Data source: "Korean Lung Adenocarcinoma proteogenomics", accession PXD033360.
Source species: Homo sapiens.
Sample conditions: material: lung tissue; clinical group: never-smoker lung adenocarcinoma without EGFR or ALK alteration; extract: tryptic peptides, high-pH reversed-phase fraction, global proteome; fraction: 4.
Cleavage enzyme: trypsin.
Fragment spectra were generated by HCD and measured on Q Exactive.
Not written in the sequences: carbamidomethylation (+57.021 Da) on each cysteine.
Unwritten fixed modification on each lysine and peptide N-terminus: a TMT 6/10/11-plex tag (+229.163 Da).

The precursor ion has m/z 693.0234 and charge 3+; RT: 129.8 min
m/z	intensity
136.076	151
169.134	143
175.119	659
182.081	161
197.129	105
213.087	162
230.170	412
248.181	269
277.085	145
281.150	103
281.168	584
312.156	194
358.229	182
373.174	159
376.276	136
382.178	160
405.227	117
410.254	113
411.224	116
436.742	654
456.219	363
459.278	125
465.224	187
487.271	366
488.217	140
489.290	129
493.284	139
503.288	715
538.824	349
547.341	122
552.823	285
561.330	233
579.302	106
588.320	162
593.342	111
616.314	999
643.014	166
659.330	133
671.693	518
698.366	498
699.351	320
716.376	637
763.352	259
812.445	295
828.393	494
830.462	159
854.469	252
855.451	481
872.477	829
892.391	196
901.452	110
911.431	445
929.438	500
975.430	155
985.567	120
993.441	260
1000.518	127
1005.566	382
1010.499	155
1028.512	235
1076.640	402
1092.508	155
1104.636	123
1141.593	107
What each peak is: 175.119 y1, 561.330 y4, 281.168 y4^2, 872.477 y7, 436.742 y7^2, 985.567 y8, 493.284 y8^2, 593.342 y10^2, 358.229 b2, 487.271 b3, 616.314 b4, 763.352 b5, 892.391 b6, 993.441 b7, 1092.508 b8, 659.330 y5-NH3, 854.469 y7-H2O, 855.451 y7-NH3, 699.351 b5-CH4SO, 828.393 b6-CH4SO, 929.438 b7-CH4SO, 975.430 b7-H2O, 1028.512 b8-CH4SO, 1141.593 b9-CH4SO, 459.278 a3, 588.320 a4, 671.693 precursor-CH4SO^3, 312.156 int PVD, 411.224 int PVDV, 698.366 int PVDVMR, 230.170 cleaved tag
Interpretation: GAEEM[+15.9949]ETVIPVDVMRR (0.99)
Modified residues: oxidation on M5; Monoisotopic mass: 2076.0547 Da; Mass error: -3.0 ppm; Matched intensity: 59%; Bonds covered: 10 of 15; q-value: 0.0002; Organism: Homo sapiens; Neutral mass: 2076.048 Da; Residues whose order the peaks leave open: G1-A2, P10-D12, V13-R15